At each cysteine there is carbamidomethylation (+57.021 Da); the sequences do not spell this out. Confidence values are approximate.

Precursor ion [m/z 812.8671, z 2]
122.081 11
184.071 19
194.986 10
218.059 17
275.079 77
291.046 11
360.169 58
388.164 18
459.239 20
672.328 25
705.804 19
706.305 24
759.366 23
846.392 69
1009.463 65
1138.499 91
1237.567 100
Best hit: GCGIVEYSSPEEAAR
Reliability: firm, 99%
Modified residues: only the fixed ones; Monoisotopic mass: 1623.7199 Da; Error: -0.1 ppm; Matched intensity: 82%; Bonds covered: 8 of 14; From protein: RRM domain-containing protein (THAPSDRAFT_37126, B8CBN8); Location: 41-55; Order taken from the database: G1-C2, P10-R15
Fragment ions: b2 218.06 | b3 275.08 | a4 360.17 | b4 388.16 | y6 672.33 | y7 759.37 | y8 846.39 | y9 1009.46 | y10 1138.50 | y11 1237.57

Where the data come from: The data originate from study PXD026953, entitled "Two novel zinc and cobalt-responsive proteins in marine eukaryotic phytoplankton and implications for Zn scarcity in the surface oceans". Experimental condition: organism: Thalassiosira pseudonana; strain: CCMP1335; material: whole cells; treatment: zinc added (no cobalt); time: log phase; medium: EDTA-buffered trace metal seawater medium. The digestion used trypsin. Measured on Q Exactive.